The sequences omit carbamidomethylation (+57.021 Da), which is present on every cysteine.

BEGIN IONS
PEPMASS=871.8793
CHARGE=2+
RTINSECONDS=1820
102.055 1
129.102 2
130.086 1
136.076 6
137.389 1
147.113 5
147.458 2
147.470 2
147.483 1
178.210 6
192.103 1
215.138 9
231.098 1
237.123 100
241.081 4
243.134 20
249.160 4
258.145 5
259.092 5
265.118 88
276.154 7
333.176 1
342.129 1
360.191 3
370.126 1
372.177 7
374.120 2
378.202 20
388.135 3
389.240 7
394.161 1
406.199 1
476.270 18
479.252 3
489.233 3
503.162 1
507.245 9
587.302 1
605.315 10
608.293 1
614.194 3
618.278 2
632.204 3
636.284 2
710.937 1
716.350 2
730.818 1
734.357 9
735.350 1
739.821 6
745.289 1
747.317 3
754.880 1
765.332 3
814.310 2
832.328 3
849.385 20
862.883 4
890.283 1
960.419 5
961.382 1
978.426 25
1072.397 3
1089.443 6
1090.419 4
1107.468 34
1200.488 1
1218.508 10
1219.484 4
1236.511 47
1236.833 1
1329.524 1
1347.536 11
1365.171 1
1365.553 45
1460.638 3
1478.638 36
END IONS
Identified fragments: E immonium = 102.055 | y1-H2O = 129.102 | y1-NH3 = 130.086 | Y immonium = 136.076 | y1 = 147.113 | internal LE-CO = 215.138 | internal EE-CO = 231.098 | a2 = 237.123 | internal EE-H2O = 241.081 | internal LE = 243.134 | y2-H2O = 258.145 | internal EE = 259.092 | b2 = 265.118 | y2 = 276.154 | b3-H2O = 360.191 | internal EEE-H2O = 370.126 | internal LEE = 372.177 | internal EED = 374.120 | b3 = 378.202 | internal EEE = 388.135 | y3 = 389.240 | internal YLE = 406.199 | y4 = 476.270 | a4 = 479.252 | b4-H2O = 489.233 | internal EEED = 503.162 | b4 = 507.245 | y5-H2O = 587.302 | y5 = 605.315 | a5 = 608.293 | b5-H2O = 618.278 | b5 = 636.284 | y6-H2O = 716.350 | y12-H2O^2 = 730.818 | y6 = 734.357 | y6 13C = 735.350 | y12^2 = 739.821 | b6-H2O = 747.317 | b6 = 765.332 | y7 = 849.385 | y8-H2O = 960.419 | y8 = 978.426 | y9 = 1107.468 | y10-H2O = 1218.508 | y10-NH3 = 1219.484 | y10 = 1236.511 | y11-H2O = 1347.536 | y11 = 1365.553 | y12-H2O = 1460.638 | y12 = 1478.638
Candidate peptides:
#1 TYLEEEEDEESLEK [very strong, 99%]
Modifications: none
Monoisotopic mass: 1741.7418 Da
Backbone bonds with an ion: 12 of 13
Neutral mass: 1741.744 Da

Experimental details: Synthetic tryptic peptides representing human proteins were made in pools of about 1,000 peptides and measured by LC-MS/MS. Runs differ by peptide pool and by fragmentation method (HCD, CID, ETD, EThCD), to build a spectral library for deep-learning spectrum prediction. Experimental condition: run type: standard; material: synthetic tryptic peptide pool. Acquisition: HCD on Orbitrap Fusion ETD. Material: synthetic peptides.